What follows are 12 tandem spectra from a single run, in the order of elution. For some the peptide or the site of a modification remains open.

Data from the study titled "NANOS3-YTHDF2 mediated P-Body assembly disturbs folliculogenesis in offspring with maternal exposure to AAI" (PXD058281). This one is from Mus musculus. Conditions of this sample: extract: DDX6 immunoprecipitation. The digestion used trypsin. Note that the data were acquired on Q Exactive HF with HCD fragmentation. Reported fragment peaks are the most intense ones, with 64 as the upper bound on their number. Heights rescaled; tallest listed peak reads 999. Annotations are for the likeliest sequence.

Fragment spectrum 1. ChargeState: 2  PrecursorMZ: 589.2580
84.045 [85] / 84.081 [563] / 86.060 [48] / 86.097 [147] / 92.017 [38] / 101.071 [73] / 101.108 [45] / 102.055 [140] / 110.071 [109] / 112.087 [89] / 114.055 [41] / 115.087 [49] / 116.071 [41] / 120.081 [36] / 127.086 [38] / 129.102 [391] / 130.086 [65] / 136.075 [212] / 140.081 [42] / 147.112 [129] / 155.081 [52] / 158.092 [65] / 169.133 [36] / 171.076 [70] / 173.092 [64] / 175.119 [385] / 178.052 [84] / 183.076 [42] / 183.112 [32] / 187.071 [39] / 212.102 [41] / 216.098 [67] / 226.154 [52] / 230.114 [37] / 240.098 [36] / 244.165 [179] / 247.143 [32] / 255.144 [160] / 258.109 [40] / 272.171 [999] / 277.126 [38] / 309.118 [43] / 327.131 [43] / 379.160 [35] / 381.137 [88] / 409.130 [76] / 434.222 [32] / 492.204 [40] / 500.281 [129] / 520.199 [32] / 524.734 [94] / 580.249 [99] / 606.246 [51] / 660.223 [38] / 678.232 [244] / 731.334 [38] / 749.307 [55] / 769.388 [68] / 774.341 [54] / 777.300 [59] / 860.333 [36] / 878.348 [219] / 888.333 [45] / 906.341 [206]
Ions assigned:
175.119	y(1) +R
272.171	y(2) +P
500.281	y(4) +VE
769.388	y(7) +PGD
524.734	y(10)^2 +AGE(+21.98)
258.109	b(3) +EAG
409.130	b(4) +E(+21.98)
678.232	b(7) +PGD
777.300	b(8) +V
906.341	b(9) +E
158.092	y(1)-17
255.144	y(2)-17
183.076	b(2)-18
240.098	b(3)-18
660.223	b(7)-18
888.333	b(9)-18
102.055	a(1)
173.092	a(2)
230.114	a(3)
381.137	a(4)
749.307	a(8)
878.348	a(9)
580.249	precursor-18^2
127.086	int PG-28
155.081	int PG
84.045	Imm-E-18
112.087	Imm-R-17
Potential peptides:
1. EAGEPGDVEPR with a sodium ion in place of a proton (+21.982 Da); the site is not settled	90%
Protein: Ras GTPase-activating protein-binding protein 1 (G3bp1, P97855)
Residues: 319-329

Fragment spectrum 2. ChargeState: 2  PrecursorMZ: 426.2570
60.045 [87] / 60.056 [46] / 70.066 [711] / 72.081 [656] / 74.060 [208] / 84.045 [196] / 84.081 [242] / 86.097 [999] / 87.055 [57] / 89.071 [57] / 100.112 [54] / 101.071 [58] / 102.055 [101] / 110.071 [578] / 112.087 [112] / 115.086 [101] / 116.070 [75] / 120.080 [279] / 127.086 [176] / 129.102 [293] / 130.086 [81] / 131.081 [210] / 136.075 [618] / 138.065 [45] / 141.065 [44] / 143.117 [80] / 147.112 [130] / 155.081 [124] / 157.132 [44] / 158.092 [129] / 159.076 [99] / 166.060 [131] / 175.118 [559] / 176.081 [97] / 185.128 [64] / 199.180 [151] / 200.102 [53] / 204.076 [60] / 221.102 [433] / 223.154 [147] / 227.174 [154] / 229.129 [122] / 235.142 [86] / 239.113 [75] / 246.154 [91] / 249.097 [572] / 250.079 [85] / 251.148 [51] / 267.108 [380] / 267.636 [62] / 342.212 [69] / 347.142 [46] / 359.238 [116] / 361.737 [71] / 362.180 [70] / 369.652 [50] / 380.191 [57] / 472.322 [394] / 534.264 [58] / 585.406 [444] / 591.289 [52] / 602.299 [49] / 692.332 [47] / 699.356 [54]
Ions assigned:
175.118	y(1) +R
359.238	y(3) +AI
472.322	y(4) +L
585.406	y(5) +L
267.108	b(2) +HE
380.191	b(3) +L
158.092	y(1)-17
342.212	y(3)-17
249.097	b(2)-18
362.180	b(3)-18
239.113	a(2)
84.045	Imm-E-18
86.097	Imm-L/I
102.055	Imm-E
110.071	Imm-H
112.087	Imm-R-17
Potential peptides:
1. HELLAIR	90%
Chemical formula: C38H66N12O10
Protein: Protein argonaute-2 (Ago2, Q8CJG0)
Residues: 683-689

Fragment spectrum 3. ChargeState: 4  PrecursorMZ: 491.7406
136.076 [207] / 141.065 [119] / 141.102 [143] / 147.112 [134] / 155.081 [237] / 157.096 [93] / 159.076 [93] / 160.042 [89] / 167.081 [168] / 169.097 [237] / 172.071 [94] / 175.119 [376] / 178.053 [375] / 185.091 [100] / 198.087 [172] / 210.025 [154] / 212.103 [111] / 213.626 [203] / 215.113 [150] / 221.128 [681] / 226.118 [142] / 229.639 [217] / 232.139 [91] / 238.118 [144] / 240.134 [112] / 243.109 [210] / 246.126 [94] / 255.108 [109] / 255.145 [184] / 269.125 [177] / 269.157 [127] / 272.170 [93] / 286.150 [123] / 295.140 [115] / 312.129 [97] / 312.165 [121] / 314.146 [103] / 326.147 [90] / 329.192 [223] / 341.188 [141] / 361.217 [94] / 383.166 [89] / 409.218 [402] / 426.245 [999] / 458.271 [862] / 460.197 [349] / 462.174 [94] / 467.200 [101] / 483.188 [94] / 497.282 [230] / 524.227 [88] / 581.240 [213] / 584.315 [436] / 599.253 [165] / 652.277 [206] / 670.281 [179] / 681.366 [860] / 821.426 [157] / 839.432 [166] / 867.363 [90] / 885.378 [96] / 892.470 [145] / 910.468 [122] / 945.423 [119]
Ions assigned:
175.119	y(1) +R
272.170	y(2) +P
329.192	y(3) +G
426.245	y(4) +P
213.626	y(4)^2
497.282	y(5) +A
584.315	y(6) +S
681.366	y(7) +P
341.188	y(7)^2
839.432	y(9) +GT
910.468	y(10) +A
243.109	b(4)
314.146	b(5) +A
599.253	b(10)
670.281	b(11) +A
885.378	b(14) +ASG
255.145	y(2)-17
312.165	y(3)-17
409.218	y(4)-17
821.426	y(9)-18
892.470	y(10)-18
467.200	b(8)-18
524.227	b(9)-18
581.240	b(10)-18
652.277	b(11)-18
867.363	b(14)-18
215.113	a(4)
286.150	a(5)
141.065	int AS-18
141.102	int PA-28
155.081	int GP
157.096	int PS-28
159.076	int AS
167.081	int PS-18
169.097	int PA
172.071	int GGG
185.091	int PS
226.118	int GPA
240.134	int PAA
Potential peptides:
1. AGGGAGGGGGAASGPAAGTPSAPGPR at M+1	99%
Chemical formula: C79H127N29O30
Protein: Y box protein 2 (Ybx2, B2RUF0)
Residues: 40-65

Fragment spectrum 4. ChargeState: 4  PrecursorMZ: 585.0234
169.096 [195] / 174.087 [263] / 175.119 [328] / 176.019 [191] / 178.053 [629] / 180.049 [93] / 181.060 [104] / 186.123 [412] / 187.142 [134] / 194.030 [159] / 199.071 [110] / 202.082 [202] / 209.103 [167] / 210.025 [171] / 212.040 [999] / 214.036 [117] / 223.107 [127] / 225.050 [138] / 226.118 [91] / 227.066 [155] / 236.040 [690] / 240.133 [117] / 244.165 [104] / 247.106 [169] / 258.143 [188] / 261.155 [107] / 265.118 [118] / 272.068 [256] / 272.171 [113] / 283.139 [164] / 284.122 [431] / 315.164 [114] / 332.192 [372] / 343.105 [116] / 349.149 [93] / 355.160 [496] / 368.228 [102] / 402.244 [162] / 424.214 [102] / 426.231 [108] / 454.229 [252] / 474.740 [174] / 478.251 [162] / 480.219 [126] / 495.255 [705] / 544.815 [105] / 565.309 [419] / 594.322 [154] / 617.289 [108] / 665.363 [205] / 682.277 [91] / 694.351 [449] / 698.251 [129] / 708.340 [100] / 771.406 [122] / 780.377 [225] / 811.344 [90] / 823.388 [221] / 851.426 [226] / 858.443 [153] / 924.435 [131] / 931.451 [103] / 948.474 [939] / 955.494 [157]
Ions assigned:
332.192	y(3) +GQK
495.255	y(4) +Y
594.322	y(5) +V
665.363	y(6) +A
780.377	y(7) +D
851.426	y(8) +A
948.474	y(9) +P
474.740	y(9)^2
202.082	b(2) +NS
258.143	y(2)-17
315.164	y(3)-17
931.451	y(9)-17
174.087	a(2)
284.122	int PAD
349.149	int YGQ
355.160	int PADA
454.229	int PADAV
617.289	int PADAVY
Potential peptides:
1. NSSYAHGGLDSN(+0.98)GKPADAVYGQK	80%

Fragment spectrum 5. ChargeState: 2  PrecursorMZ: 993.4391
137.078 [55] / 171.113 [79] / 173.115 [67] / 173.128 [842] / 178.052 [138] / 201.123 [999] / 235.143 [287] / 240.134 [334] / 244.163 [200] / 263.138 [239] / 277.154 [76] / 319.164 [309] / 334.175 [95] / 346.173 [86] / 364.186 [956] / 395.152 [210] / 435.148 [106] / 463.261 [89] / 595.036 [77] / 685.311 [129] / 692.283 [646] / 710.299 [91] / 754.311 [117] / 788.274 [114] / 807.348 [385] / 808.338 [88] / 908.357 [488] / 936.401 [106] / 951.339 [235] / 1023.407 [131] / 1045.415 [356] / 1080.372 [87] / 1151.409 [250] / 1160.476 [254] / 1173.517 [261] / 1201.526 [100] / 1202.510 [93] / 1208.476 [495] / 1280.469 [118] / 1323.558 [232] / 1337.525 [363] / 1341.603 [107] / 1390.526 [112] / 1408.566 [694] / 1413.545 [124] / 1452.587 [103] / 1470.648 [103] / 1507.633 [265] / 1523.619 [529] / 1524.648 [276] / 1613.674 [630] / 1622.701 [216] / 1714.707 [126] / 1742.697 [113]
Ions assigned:
244.163	y(2) +KP
710.299	y(6)
807.348	y(7) +P
936.401	y(8) +E
1023.407	y(9) +S
1160.476	y(10) +H
1323.558	y(11) +Y
1452.587	y(12) +E
1523.619	y(13) +A
1622.701	y(14) +V
201.123	b(2) +SL
364.186	b(3) +Y
463.261	b(4) +V
1613.674	b(14)
1742.697	b(15) +E
692.283	y(6)-18
346.173	b(3)-18
173.128	a(2)
1714.707	a(15)
171.113	int VA
235.143	int YV-28
263.138	int YV
277.154	int LY
334.175	int YVA
435.148	int PAE(+21.98)D
Potential peptides:
1. SLYVAEYHSEPAEDEKP with a sodium ion in place of a proton (+21.982 Da) (unlocalised)	90%
Protein: Probable ATP-dependent RNA helicase DDX6 (Ddx6, P54823)
Residues: 467-483

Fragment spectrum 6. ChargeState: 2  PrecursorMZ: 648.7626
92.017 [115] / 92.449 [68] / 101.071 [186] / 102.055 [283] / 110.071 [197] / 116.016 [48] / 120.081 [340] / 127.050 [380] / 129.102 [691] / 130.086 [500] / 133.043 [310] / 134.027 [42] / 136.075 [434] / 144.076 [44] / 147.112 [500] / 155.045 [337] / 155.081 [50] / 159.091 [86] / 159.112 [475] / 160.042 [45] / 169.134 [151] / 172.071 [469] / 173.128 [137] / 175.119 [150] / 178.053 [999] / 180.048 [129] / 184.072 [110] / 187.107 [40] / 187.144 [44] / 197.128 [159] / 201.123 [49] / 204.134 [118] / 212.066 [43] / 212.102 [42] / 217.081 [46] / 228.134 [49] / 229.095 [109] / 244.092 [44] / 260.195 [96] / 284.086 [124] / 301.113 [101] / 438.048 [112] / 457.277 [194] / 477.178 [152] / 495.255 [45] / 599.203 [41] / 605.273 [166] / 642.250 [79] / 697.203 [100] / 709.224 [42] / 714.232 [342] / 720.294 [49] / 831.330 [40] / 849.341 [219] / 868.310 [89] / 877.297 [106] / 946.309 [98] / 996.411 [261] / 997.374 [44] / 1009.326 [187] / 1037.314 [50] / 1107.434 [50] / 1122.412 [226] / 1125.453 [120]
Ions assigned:
147.112	y(1) +K
260.195	y(2) +L
720.294	y(5) +D(+21.98)YC(+57.02)
849.341	y(6) +E
996.411	y(7) +F
1125.453	y(8) +E
172.071	b(2) +GN
301.113	b(3) +E
714.232	b(6) +FED(+21.98)
877.297	b(7) +Y
1037.314	b(8) +C(+57.02)
129.102	y(1)-18
130.086	y(1)-17
831.330	y(6)-18
1107.434	y(8)-18
155.045	b(2)-17
284.086	b(3)-17
697.203	b(6)-17
144.076	a(2)
1009.326	a(8)
102.055	Imm-E
120.081	Imm-F
133.043	Imm-C(cam)
136.075	Imm-Y
Potential peptides:
1. GNEFEDYC(+57.02)LK with a sodium ion in place of a proton (+21.982 Da) (unlocalised)	90%
Protein: Probable ATP-dependent RNA helicase DDX6 (Ddx6, P54823)
Residues: 95-104

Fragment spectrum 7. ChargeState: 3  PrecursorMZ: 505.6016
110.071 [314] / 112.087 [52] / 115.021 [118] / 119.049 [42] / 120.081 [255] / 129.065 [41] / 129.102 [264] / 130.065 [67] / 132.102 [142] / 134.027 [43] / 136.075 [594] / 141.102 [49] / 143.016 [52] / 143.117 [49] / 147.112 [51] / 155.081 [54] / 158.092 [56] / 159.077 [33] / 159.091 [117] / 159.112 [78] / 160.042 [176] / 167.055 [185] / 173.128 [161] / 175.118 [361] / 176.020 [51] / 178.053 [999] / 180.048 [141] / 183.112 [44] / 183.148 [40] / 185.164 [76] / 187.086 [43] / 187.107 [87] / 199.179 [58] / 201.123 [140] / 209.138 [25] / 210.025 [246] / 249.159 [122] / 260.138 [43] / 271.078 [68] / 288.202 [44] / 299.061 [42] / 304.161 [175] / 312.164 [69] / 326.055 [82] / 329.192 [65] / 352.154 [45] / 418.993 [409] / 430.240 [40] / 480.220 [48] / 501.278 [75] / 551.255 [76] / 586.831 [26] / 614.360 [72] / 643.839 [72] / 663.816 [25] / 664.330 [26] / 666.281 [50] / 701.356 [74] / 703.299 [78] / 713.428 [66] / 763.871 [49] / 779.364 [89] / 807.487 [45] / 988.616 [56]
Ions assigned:
175.118	y(1) +R
329.192	y(3) +PG
430.240	y(4) +T
501.278	y(5) +A
614.360	y(6) +I
713.428	y(7) +V
643.839	y(12)^2
701.356	y(13)^2 +D
703.299	b(6)
352.154	b(6)^2
158.092	y(1)-17
312.164	y(3)-17
201.123	a(2)
110.071	Imm-H
112.087	Imm-R-17
Potential peptides:
1. LDDTVHVVIATPGR plus a sodium ion in place of a proton (+21.982 Da), site not determined	90%
Protein: Probable ATP-dependent RNA helicase DDX6 (Ddx6, P54823)
Residues: 212-225

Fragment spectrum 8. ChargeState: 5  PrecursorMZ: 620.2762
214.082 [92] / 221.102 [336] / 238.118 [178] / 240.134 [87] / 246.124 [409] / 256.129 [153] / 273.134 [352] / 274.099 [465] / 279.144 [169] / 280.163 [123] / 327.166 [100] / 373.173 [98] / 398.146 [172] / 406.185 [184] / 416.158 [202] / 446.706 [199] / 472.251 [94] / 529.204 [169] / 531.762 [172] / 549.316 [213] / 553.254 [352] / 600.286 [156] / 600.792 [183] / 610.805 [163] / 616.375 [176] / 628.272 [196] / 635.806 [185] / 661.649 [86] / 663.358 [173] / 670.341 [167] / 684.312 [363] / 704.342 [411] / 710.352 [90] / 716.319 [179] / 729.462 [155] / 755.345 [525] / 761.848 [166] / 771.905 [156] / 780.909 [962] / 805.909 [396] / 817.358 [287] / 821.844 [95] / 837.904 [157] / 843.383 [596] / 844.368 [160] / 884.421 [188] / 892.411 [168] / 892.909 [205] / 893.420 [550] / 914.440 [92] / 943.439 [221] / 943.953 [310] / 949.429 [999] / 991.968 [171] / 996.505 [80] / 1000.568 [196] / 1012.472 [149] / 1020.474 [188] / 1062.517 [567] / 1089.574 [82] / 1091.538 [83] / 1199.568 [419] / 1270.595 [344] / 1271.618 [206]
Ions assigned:
684.312	y(5)
755.345	y(6) +A
892.411	y(7) +H
446.706	y(7)^2
949.429	y(8) +G
1062.517	y(9) +L
531.762	y(9)^2
1199.568	y(10) +H
600.286	y(10)^2
1270.595	y(11) +A
635.806	y(11)^2
704.342	y(12)^2 +H
761.848	y(13)^2 +D
843.383	y(14)^2 +Y
892.909	y(15)^2 +V
943.439	y(16)^2 +T
991.968	y(17)^2 +P
661.649	y(17)^3
1020.474	y(18)^2 +G
817.358	y(21)^3 +YSC(+57.02)
274.099	b(3) +SDA
373.173	b(4) +V
716.319	b(19)^3
884.421	y(15)-17^2
628.272	b(6)-18
238.118	int GPT-18
256.129	int GPT
416.158	int YDH
600.792	y(10)^2 isotope
893.420	y(7) isotope
Potential peptides:
1. SDAVSWYSC(+57.02)GPTVYDHAHLGHAC(+57.02)SYVR at M+2	99%
Chemical formula: C135H191N39O42S2
Protein: Probable cysteine--tRNA ligase, mitochondrial (Cars2, Q8BYM8)
Residues: 55-81

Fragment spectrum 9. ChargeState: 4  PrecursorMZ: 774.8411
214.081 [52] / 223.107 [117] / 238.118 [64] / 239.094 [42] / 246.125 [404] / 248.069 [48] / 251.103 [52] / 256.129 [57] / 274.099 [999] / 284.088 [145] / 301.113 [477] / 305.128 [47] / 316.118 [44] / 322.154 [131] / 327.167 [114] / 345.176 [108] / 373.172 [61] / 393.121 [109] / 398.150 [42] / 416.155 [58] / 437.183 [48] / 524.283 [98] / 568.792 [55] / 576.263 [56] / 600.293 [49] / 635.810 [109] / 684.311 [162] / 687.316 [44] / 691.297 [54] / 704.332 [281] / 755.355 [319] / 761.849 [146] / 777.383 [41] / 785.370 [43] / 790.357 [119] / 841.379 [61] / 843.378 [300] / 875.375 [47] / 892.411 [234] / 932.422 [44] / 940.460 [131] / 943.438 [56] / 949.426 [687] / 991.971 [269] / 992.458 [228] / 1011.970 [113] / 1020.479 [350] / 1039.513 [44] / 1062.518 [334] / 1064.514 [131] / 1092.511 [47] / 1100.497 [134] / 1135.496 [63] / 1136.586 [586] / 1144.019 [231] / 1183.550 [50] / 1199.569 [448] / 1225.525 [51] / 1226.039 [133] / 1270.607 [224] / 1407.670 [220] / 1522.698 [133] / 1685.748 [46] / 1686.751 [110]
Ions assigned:
524.283	y(4)
684.311	y(5) +C(+57.02)
755.355	y(6) +A
892.411	y(7) +H
949.426	y(8) +G
1062.518	y(9) +L
1199.569	y(10) +H
600.293	y(10)^2
1270.607	y(11) +A
635.810	y(11)^2
1407.670	y(12) +H
704.332	y(12)^2
1522.698	y(13) +D
761.849	y(13)^2
1685.748	y(14) +Y
843.378	y(14)^2
943.438	y(16)^2 +TV
991.971	y(17)^2 +P
1020.479	y(18)^2 +G
1100.497	y(19)^2 +C(+57.02)
1144.019	y(20)^2 +S
1225.525	y(21)^2 +Y
274.099	b(3) +SDA
373.172	b(4) +V
875.375	y(7)-17
932.422	y(8)-17
1011.970	y(18)-17^2
1135.496	y(20)-17^2
345.176	a(4)
223.107	int YS-28
238.118	int GPT-18
248.069	int SC(+57.02)
251.103	int YS
256.129	int GPT
416.155	int YDH
437.183	int SWY
576.263	int PTVYD
1686.751	y(14) isotope
Potential peptides:
1. SDAVSWYSC(+57.02)GPTVYDHAHLGHAC(+57.02)SYVR at M+1	99%
Chemical formula: C135H191N39O42S2
Protein: Probable cysteine--tRNA ligase, mitochondrial (Cars2, Q8BYM8)
Residues: 55-81

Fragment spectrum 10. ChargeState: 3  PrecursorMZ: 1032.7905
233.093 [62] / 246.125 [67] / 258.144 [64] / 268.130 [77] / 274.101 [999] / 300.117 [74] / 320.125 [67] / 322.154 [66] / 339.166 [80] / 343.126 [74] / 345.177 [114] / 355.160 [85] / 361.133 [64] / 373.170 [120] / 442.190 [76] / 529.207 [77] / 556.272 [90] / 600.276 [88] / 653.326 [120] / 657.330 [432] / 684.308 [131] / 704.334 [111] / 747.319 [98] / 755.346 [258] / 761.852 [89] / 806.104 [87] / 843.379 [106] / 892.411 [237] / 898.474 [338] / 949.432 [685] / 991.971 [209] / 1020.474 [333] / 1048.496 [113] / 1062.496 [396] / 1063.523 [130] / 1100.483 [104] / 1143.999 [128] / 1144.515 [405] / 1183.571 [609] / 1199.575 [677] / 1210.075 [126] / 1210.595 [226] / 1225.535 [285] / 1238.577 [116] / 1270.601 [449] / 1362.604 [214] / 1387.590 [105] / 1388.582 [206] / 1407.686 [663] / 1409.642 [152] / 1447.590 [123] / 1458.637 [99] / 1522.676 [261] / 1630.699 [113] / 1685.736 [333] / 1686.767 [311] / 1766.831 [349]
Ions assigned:
684.308	y(5)
755.346	y(6) +A
892.411	y(7) +H
949.432	y(8) +G
1062.496	y(9) +L
1199.575	y(10) +H
600.276	y(10)^2
1270.601	y(11) +A
1407.686	y(12) +H
704.334	y(12)^2
1522.676	y(13) +D
761.852	y(13)^2
1685.736	y(14) +Y
843.379	y(14)^2
991.971	y(17)^2 +PTV
1020.474	y(18)^2 +G
1100.483	y(19)^2 +C(+57.02)
1143.999	y(20)^2 +S
1225.535	y(21)^2 +Y
274.101	b(3) +SDA
373.170	b(4) +V
1766.831	y(15)-18
355.160	b(4)-18
442.190	b(5)-18
345.177	a(4)
258.144	int AVS
Potential peptides:
1. SDAVSWYSC(+57.02)GPTVYDHAHLGHAC(+57.02)SYVR at M+1	99%
Chemical formula: C135H191N39O42S2
Protein: Probable cysteine--tRNA ligase, mitochondrial (Cars2, Q8BYM8)
Residues: 55-81

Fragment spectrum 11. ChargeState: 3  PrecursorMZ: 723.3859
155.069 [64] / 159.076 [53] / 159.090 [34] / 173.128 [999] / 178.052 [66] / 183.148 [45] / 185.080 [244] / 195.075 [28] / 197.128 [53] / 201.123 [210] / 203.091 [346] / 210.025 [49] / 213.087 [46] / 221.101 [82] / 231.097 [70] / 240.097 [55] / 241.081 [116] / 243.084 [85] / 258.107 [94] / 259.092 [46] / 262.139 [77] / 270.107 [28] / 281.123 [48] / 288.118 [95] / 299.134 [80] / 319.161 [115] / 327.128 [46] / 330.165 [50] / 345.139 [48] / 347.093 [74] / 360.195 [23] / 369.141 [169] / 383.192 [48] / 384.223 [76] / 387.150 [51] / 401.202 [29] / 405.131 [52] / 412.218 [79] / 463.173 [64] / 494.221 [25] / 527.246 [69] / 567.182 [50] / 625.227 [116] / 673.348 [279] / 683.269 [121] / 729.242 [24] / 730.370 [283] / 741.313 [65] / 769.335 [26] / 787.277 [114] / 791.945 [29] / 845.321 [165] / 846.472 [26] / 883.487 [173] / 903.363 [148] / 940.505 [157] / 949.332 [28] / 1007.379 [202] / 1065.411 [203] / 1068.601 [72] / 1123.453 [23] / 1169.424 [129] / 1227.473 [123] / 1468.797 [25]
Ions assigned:
319.161	y(2) +D(+57.02)K
730.370	y(6)
940.505	y(8) +PI
1068.601	y(9) +K
1468.797	y(13)
201.123	b(2) +SI
330.165	b(3) +E
846.472	y(15)-18^2
173.128	a(2)
270.107	int GTE-18
281.123	int PSN-18
288.118	int GTE
299.134	int PSN
369.141	int EEQ-18
387.150	int EEQ
401.202	int LGTE
412.218	int IPSN
Potential peptides:
1. SIEEQLGTEIKPIPSNID(+57.02)K	20%
2. SIEEQLGTEIK(+57.02)PIPSNIDK	15%

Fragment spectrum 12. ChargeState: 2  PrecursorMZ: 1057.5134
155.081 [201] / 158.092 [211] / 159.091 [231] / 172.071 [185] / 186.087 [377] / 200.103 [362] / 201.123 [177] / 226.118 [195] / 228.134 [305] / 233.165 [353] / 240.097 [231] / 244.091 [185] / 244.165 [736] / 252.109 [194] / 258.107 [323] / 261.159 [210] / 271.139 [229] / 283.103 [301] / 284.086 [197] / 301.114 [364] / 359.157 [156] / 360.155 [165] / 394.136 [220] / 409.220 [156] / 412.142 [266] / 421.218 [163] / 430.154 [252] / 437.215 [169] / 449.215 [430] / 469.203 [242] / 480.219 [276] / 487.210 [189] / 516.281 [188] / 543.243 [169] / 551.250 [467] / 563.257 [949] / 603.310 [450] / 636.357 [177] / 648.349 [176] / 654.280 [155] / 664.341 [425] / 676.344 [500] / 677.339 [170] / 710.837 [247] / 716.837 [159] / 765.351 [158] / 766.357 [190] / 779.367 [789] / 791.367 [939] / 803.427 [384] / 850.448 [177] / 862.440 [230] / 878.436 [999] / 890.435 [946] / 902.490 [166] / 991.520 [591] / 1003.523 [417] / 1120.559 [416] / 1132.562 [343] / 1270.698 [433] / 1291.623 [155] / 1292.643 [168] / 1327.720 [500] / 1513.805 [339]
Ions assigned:
551.250	y(5)
878.436	y(9)
1292.643	b(13)
158.092	y(1)-17
716.837	y(15)-17^2
Potential peptides:
1. MKP(+15.99)GFSPRGGGFGGRGGFGDR at M+1	45%
2. M(+15.99)KPGFSPRGGGFGGRGGFGDR at M+1	10%